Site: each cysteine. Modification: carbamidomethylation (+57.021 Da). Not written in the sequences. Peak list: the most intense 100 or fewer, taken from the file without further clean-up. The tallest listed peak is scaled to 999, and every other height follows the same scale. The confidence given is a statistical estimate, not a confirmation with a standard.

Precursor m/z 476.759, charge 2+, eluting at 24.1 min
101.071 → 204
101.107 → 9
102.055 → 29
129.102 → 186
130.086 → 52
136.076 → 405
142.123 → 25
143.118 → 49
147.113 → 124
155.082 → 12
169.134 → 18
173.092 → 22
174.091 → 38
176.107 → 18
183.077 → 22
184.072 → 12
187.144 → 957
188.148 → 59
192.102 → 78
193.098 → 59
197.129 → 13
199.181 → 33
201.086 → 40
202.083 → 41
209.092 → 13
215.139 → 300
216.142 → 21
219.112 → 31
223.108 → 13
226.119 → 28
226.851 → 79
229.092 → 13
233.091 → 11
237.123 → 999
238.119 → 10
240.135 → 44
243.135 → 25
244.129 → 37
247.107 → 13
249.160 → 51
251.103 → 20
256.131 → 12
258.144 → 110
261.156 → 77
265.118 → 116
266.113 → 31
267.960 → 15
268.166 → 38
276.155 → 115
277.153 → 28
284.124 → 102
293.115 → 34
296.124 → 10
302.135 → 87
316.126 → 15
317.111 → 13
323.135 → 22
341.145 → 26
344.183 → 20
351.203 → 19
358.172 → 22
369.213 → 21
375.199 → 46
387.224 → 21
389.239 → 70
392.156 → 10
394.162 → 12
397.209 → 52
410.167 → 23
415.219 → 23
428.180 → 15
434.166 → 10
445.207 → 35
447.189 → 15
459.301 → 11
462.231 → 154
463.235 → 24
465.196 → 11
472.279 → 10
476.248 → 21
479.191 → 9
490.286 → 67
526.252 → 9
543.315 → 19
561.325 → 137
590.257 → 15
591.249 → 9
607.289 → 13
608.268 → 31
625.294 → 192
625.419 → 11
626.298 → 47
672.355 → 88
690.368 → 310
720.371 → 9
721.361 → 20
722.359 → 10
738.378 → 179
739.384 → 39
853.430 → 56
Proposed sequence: TLIYSNNK (confidence 99%)
Formula: C42H69N11O14 | Calculated mass: 951.5025 Da | Explained intensity: 46% | Bonds covered: 6 of 7 | Species: Equus caballus | Residues whose order the peaks leave open: T1-L2
Peak labels: 101.107 imm. K | 129.102 y1-18 | 130.086 y1-17 | 136.076 imm. Y | 147.113 y1 | 184.072 SN-18 internal | 187.144 a2 | 188.148 a2 M+1 | 197.129 b2-18 | 202.083 SN internal | 215.139 b2 | 216.142 b2 M+1 | 223.108 y4-17^2+ | 229.092 NN internal | 233.091 YS-18 internal | 244.129 y2-17 | 249.160 IY-28 internal | 251.103 YS internal | 261.156 y2 | 277.153 IY internal | 316.126 SNN internal | 358.172 y3-17 | 375.199 y3 | 445.207 y4-17 | 462.231 y4 | 463.235 y4 M+1 | 479.191 YSNN internal | 607.289 y5-18 | 608.268 y5-17 | 625.294 y5 | 626.298 y5 M+1 | 720.371 y6-18 | 738.378 y6 | 739.384 y6 M+1
Probably mixed in: TYEATLEK, charge 2, m/z 477.74; its peaks: 265.118 b2 | 276.155 y2 | 389.239 y3 | 394.162 b3 | 465.196 b4 | 490.286 y4 | 561.325 y5 | 690.368 y6 | 853.430 y7

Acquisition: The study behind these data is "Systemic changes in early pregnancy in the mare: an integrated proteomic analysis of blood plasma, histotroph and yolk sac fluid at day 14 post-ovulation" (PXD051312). The origin of the sample is Equus caballus. Experimental condition: health: non-pregnant; time: day 14 post-ovulation. Enzyme: trypsin. Fragmentation method: HCD.